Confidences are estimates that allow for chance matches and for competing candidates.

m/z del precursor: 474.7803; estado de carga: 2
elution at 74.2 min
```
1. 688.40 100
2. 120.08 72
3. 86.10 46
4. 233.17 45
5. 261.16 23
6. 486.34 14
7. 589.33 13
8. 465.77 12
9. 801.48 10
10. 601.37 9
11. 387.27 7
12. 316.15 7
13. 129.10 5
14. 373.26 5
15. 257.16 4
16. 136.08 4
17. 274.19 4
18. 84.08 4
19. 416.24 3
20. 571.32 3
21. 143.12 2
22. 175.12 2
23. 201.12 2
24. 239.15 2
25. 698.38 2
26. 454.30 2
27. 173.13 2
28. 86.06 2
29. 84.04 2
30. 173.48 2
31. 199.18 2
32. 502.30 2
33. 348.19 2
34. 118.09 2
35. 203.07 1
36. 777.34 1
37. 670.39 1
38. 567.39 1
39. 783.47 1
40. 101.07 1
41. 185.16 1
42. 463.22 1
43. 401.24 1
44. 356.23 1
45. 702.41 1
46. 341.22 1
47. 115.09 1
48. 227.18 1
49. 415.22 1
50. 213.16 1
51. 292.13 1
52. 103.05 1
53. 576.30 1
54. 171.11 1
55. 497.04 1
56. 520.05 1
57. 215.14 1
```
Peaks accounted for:
y1 118.09
y2 274.19
y3 373.26
y4 486.34
y5 601.37
y6 688.40
y7 801.48
y7++ 401.24
b2 261.16
b3 348.19
b4 463.22
b5 576.30
b7++ 416.24
y2-NH3 257.16
y3-NH3 356.23
y6-H2O 670.39
y7-H2O 783.47
a2 233.17
parent-H2O++ 465.77
int. LS-CO 173.13
int. IV-CO 185.16
int. LS 201.12
int. SD 203.07
int. IV 213.16
int. LSD 316.15
int. SDIV 415.22
imm. L/I 86.10
imm. F 120.08
Possible identities:
* FLSDIVRV 99%
Modified residues: none; Calculated monoisotopic mass: 947.5440 Da; Precursor mass error: +2.1 ppm; Species: Homo sapiens; Neutral mass: 947.546 Da; Residues whose order the peaks leave open: none

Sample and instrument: organism=Homo sapiens. Proteolytic digestion was not part of the sample preparation. Fragmentation: HCD; instrument: Orbitrap Fusion.